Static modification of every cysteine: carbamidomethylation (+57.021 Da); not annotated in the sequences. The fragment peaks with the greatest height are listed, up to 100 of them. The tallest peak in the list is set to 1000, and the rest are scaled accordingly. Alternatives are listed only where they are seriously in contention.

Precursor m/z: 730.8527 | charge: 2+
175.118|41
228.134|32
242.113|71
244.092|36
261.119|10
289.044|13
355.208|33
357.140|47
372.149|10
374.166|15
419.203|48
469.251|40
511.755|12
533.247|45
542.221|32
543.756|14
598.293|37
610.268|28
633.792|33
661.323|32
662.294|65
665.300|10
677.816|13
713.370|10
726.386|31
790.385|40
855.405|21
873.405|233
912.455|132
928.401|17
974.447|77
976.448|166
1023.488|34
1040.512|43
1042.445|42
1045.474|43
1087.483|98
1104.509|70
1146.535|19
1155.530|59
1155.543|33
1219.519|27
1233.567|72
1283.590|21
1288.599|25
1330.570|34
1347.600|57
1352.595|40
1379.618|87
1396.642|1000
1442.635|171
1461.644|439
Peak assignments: {"y5": 661.323, "y7 +PD": 873.405, "y8 +T": 974.447, "y9 +A": 1045.474, "y10 +T": 1146.535, "y11 +S": 1233.567, "y12 +N": 1347.600, "b2 +IN": 228.134, "y7-18": 855.405, "y12-17": 1330.570, "y12-18(2+)": 665.300}
Candidate: INSTATPDQDRDK
P(correct): 0.99
Other possibilities: none
Mods: none
Molecular formula: C58H97N19O25
Theoretical neutral mass: 1459.6903 Da
Error: +0.4 ppm
Share of listed intensity explained: 16%
Species: Homo sapiens
Observed mass: 1459.691 Da

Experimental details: Species sampled: Homo sapiens. Experimental condition: material: kidney glomeruli (laser-microdissected, FFPE biopsy); clinical group: primary focal segmental glomerulosclerosis. Digestion was done with trypsin. What were the spectra measured on? Q Exactive.